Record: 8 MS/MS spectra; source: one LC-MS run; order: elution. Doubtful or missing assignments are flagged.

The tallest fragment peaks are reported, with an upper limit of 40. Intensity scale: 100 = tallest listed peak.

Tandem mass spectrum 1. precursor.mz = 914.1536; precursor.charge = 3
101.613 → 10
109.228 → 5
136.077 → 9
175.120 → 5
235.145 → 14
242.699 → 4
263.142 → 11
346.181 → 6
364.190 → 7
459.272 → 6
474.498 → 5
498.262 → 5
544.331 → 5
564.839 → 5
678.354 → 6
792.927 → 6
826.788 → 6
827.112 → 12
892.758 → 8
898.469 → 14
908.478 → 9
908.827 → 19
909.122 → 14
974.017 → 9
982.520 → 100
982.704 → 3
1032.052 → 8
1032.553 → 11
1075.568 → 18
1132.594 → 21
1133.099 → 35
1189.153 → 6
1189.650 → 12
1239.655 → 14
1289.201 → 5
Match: YVTLNSVPAPHRLPAEHGQEGAQLR (fairly high, 90%)
What each peak is: 175.120 is y1; 544.331 is y5; 498.262 is y9++; 898.469 is y16++; 982.520 is y18++; 1032.052 is y19++; 1075.568 is y20++; 1132.594 is y21++; 1189.153 is y22++; 1239.655 is y23++; 1289.201 is y24++; 263.142 is b2; 364.190 is b3; 678.354 is b6; 974.017 is y18-NH3++; 346.181 is b3-H2O; 459.272 is b4-H2O; 235.145 is a2; 908.478 is p-NH3+++; 136.077 is immonium Y; 1032.553 is y19++ M+1; 1133.099 is y21++ M+1; 1189.650 is y22++ M+1

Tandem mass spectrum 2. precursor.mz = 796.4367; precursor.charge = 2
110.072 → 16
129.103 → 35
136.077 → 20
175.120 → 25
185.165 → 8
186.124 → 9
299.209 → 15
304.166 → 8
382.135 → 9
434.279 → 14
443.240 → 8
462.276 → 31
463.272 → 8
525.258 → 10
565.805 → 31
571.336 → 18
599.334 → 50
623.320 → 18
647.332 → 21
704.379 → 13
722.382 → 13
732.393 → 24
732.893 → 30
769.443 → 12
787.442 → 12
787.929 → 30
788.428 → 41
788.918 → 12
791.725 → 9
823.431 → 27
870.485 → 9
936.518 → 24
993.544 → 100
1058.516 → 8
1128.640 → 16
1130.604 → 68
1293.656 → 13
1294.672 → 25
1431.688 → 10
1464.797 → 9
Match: KGIYHGLTVYGVER (high, 99%)
What each peak is: 175.120 is y1; 304.166 is y2; 623.320 is y5; 722.382 is y6; 823.431 is y7; 936.518 is y8; 993.544 is y9; 1130.604 is y10; 565.805 is y10++; 1293.656 is y11; 647.332 is y11++; 732.393 is y13++; 186.124 is b2; 299.209 is b3; 462.276 is b4; 599.334 is b5; 769.443 is b7; 870.485 is b8; 704.379 is y6-H2O; 434.279 is a4; 571.336 is a5; 787.442 is p-H2O++; 787.929 is p-NH3++; 110.072 is immonium H; 136.077 is immonium Y; 732.893 is y13++ M+1; 788.428 is p-NH3++ M+1

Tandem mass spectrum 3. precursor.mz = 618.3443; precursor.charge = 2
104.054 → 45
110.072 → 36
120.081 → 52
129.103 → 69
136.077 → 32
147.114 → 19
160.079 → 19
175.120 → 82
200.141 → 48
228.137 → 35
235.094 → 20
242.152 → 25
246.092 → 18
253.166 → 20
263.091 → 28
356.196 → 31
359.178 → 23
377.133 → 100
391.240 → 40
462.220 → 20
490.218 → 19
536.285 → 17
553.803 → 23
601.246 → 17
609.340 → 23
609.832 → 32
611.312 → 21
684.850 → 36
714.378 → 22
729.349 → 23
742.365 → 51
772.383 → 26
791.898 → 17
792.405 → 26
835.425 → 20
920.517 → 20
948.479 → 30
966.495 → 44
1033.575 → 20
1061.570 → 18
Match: IRESVESFLR (fairly high, 90%)
What each peak is: 175.120 is y1; 966.495 is y8; 714.378 is b6; 948.479 is b8; 1061.570 is b9; 253.166 is b2-NH3; 1033.575 is a9; 609.340 is p-H2O++; 609.832 is p-NH3++; 120.081 is immonium F

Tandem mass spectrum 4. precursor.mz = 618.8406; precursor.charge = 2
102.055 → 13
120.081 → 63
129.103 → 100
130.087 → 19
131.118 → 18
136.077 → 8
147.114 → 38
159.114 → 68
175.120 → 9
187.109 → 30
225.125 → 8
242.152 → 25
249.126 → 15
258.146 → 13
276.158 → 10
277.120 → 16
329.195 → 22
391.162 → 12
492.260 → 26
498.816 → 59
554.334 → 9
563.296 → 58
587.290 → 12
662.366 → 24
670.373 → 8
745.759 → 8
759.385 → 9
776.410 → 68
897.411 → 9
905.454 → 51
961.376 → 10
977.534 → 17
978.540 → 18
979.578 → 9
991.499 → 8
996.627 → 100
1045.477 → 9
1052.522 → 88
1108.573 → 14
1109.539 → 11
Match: KMFEDVVAAVK (fairly high, 90%)
What each peak is: 147.114 is y1; 977.534 is y9; 1108.573 is y10; 991.499 is b9; 129.103 is y1-H2O; 130.087 is y1-NH3; 102.055 is immonium E; 120.081 is immonium F; 978.540 is y9 M+1
Likely also present: SVFENVAYGPR (2+), giving 175.120 is y1; 187.109 is b2; 329.195 is y3; 492.260 is y4; 563.296 is y5; 662.366 is y6; 776.410 is y7; 905.454 is y8; 1052.522 is y9

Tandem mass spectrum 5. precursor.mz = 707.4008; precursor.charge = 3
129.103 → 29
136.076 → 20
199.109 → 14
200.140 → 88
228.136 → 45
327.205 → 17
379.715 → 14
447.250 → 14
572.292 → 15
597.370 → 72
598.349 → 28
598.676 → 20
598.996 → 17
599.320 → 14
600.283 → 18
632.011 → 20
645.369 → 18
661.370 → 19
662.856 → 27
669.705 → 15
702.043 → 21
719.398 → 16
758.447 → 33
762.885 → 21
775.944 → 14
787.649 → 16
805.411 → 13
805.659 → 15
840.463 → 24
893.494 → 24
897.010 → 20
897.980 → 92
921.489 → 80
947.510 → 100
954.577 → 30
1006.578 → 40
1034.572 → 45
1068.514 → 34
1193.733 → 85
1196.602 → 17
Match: HGTLALITEETPVIGLATQR (low, 60%)
What each peak is: 645.369 is y6; 758.447 is y7; 954.577 is y9
Likely also present: YVRLEPYIPTMNGVPPLKAQEIGLK (4+), giving 661.370 is b5; 921.489 is b7; 1034.572 is b8; 1193.733 is y11

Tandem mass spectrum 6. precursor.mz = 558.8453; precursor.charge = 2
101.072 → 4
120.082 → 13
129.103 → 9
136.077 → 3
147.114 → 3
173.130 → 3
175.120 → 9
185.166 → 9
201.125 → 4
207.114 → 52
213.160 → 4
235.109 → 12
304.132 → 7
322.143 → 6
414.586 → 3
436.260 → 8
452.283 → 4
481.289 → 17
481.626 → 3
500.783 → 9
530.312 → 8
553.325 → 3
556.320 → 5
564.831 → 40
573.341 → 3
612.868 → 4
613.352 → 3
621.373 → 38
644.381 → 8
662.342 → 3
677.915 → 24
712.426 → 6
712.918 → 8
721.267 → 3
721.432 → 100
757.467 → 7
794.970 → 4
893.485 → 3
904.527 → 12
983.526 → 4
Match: LVFLAVEGLR (high, 99%)
What each peak is: 175.120 is y1; 573.341 is y5; 644.381 is y6; 757.467 is y7; 904.527 is y8; 213.160 is b2; 556.320 is y5-NH3; 185.166 is a2; 120.082 is immonium F

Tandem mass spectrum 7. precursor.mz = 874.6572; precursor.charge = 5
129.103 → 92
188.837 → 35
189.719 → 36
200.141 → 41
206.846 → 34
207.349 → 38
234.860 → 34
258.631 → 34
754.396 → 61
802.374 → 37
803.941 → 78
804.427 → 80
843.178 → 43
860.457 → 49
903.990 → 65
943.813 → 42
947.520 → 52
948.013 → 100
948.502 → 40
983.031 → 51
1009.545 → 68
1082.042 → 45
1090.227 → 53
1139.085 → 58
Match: LKGYLEYTDLPLVSHDFNGNQASSIVDGLSTIMLGDKMVK (low, 60%)
What each peak is: 754.396 is y14++; 803.941 is y15++; 860.457 is y16++; 903.990 is y17++; 947.520 is y18++; 983.031 is y19++; 1082.042 is b19++; 1139.085 is b20++; 129.103 is y1-H2O; 948.013 is y18++ M+1

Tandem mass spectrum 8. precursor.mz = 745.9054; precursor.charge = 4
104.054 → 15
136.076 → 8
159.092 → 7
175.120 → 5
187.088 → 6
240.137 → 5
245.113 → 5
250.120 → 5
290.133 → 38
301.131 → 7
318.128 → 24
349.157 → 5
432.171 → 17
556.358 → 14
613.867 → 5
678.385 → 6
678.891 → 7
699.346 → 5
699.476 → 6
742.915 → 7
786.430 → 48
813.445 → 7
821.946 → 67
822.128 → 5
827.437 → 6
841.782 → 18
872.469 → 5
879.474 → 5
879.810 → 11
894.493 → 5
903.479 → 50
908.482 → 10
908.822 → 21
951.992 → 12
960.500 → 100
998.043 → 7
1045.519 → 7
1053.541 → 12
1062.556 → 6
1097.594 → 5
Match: GSISISELAEHLNLANSTVSGIVDRLER (low, 60%)
What each peak is: 175.120 is y1; 872.469 is y16++; 1097.594 is y20++; 841.782 is y23+++; 879.474 is y24+++; 908.482 is y25+++; 1053.541 is y19-NH3++; 240.137 is b3-H2O; 960.500 is b19-NH3++; 879.810 is y24+++ M+1; 908.822 is y25+++ M+1

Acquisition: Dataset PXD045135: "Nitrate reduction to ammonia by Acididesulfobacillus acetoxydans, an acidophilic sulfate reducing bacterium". The specimen is from Acididesulfobacillus acetoxydans. Recorded for this sample: strain: DSM 29876; material: cells; medium: anoxic basal medium with glycerol and yeast extract; time: mid-exponential phase; treatment: nitrate as electron acceptor (20 mM nitrate). Proteolysis: trypsin. Fragment spectra were generated by HCD and measured on Orbitrap Exploris 480.